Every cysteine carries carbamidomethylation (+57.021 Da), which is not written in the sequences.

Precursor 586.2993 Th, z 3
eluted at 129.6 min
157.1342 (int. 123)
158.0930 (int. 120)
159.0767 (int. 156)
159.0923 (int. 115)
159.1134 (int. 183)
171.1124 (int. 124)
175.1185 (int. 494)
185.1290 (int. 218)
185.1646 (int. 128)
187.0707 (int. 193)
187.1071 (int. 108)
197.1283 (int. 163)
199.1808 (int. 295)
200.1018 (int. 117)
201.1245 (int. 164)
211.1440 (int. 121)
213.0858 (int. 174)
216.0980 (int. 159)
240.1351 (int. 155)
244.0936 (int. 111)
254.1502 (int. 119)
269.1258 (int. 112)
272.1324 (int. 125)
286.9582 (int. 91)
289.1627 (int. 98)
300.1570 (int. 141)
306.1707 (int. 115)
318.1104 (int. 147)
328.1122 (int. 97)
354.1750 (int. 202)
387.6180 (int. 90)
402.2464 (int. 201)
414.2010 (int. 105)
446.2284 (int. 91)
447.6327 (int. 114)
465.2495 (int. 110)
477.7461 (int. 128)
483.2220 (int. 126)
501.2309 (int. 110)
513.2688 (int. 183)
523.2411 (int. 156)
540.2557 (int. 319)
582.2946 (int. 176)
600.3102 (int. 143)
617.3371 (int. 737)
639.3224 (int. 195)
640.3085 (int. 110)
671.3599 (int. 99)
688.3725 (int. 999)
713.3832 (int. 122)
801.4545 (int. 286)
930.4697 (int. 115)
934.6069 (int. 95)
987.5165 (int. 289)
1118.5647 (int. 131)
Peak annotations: y1 175.1185, y2 289.1627, y3 402.2464, y5 617.3371, y6 688.3725, y7 801.4545, y9 987.5165, y10 1118.5647, b3 240.1351, b4 354.1750, b5 540.2557, b6 639.3224, y1-NH3 158.0930, y2-NH3 272.1324, y4-NH3 513.2688, y5-NH3 600.3102, IA-CO internal 157.1342, AS internal 159.0767, IA internal 185.1290, GE internal 187.0707, SQ internal 216.0980, GEI internal 300.1570, MGE internal 318.1104, imm W 159.0923
Peptide matches:
1) PAANWVMGEIASQLNR (0.99)
Elemental formula: C76H121N23O23S
Calculated mass: 1755.8726 Da
Error: +2.0 ppm
Bond coverage: 11 of 15
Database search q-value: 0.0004
From protein: Aspartyl/glutamyl-tRNA(Asn/Gln) amidotransferase subunit B (gatB, Q1LSE4)
Position in protein: 347-362
Taxon: Cupriavidus metallidurans
Order not shown by the fragments: P1-A3, G8-E9, S12-Q13

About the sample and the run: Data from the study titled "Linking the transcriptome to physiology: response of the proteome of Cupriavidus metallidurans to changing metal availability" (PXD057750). Sampled organism(s): Cupriavidus metallidurans CH34. Experimental condition: medium: Tris-buffered mineral salt medium with sodium gluconate. The peptides result from digestion with trypsin. Spectra were acquired by HCD fragmentation; the instrument was Orbitrap Exploris 480.